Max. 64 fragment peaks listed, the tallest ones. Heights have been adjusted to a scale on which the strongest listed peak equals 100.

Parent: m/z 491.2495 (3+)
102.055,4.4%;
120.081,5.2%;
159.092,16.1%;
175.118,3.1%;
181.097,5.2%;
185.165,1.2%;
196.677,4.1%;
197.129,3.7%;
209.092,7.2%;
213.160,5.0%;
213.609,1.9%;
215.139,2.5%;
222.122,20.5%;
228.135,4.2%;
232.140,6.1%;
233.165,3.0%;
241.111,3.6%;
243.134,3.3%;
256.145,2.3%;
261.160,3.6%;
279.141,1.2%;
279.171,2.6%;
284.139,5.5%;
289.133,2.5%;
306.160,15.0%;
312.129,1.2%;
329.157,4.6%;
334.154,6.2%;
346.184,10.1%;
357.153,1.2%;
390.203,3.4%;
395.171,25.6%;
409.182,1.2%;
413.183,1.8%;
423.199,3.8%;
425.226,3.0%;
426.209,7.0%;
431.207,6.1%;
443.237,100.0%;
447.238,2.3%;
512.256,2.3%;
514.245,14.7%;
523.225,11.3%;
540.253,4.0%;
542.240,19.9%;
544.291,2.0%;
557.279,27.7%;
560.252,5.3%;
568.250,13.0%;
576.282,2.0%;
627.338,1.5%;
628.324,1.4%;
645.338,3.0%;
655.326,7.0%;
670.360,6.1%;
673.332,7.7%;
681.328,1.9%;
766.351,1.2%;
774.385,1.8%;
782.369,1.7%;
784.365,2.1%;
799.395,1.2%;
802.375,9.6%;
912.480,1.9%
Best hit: EPWFLEINPNGR (near certain)
Modified residues: none
Molecular formula: C68H98N18O19
Monoisotopic mass: 1470.7256 Da
Precursor mass error: +0.8 ppm
Share of listed intensity explained: 82%
Protein's organism: Sordaria macrospora
Order taken from the database: E1-W3
Peaks accounted for: 102.055 [a1+] | 120.081 [imm(F)] | 159.092 [imm(W)] | 175.118 [y1+] | 209.092 [b2-H2O+] | 213.609 [y4-NH3++] | 215.139 [internal-LE-CO] | 222.122 [y4++] | 228.135 [internal-IN] | 232.140 [y2+] | 233.165 [internal-FL-CO] | 243.134 [internal-LE] | 256.145 [internal-PW-CO] | 261.160 [internal-FL] | 279.141 [y5++] | 284.139 [internal-PW] | 306.160 [internal-WF-CO] | 329.157 [y3-NH3+] | 334.154 [internal-WF] | 346.184 [y3+] | 390.203 [internal-FLE] | 395.171 [b3-H2O+] | 413.183 [b3+] | 425.226 [y4-H2O+] | 426.209 [y4-NH3+] | 431.207 [internal-PWF] | 443.237 [y4+] | 447.238 [internal-WFL] | 540.253 [y5-NH3+] | 542.240 [b4-H2O+] | 544.291 [internal-PWFL] | 557.279 [y5+] | 560.252 [b4+] | 576.282 [internal-WFLE] | 645.338 [a5+] | 655.326 [b5-H2O+] | 670.360 [y6+] | 673.332 [b5+] | 774.385 [a6+] | 782.369 [y7-NH3+] | 784.365 [b6-H2O+] | 799.395 [y7+] | 802.375 [b6+] | 912.480 [y8+]

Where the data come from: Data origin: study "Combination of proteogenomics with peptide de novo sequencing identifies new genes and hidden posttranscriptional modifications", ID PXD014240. Derived from Sordaria macrospora. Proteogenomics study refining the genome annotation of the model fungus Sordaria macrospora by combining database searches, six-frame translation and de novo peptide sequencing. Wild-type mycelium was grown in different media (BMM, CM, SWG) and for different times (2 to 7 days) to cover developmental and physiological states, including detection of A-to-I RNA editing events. Sample conditions: strain: R19027 (wild type); genotype: wild type; genome: PRJNA391581; material: mycelium; time: 7 days; medium: BMM liquid medium; method: trypsin digestion, pH 8. The digesting enzyme was trypsin.